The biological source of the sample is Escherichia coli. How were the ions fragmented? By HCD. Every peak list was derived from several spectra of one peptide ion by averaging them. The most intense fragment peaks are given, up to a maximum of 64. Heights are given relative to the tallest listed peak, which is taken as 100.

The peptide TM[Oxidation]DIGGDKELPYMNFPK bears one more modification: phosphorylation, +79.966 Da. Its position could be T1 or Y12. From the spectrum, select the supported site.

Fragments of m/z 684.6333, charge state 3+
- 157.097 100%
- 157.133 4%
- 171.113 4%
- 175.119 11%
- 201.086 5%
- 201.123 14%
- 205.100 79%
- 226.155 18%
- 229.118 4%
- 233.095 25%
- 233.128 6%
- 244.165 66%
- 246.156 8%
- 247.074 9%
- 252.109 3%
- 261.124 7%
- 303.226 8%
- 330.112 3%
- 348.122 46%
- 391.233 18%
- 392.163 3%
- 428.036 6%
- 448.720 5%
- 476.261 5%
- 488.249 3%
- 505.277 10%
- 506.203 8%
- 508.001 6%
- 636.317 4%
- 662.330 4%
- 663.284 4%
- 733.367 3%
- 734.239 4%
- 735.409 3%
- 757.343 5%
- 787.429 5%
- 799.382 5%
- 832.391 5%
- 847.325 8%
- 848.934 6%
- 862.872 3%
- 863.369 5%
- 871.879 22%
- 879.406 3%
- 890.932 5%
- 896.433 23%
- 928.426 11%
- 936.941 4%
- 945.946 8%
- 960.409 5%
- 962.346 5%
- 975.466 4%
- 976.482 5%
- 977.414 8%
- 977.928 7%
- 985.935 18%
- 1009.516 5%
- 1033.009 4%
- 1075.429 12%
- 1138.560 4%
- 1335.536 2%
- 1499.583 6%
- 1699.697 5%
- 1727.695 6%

Modification at T1 explains y7++ at 448.720, y6 at 799.382 and y7 at 896.433; modification at Y12 does not. The answer is T1, corresponding to T[Phospho]M[Oxidation]DIGGDKELPYMNFPK.

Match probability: 0.99
Ions assigned:
226.16 → y2-H2O
244.17 → y2
391.23 → y3
392.16 → PYM internal
448.72 → y7++
488.25 → y4-NH3
505.28 → y4
506.20 → PYMN internal
636.32 → y5
799.38 → y6
879.41 → y7-NH3
896.43 → y7
1009.52 → y8
1138.56 → y9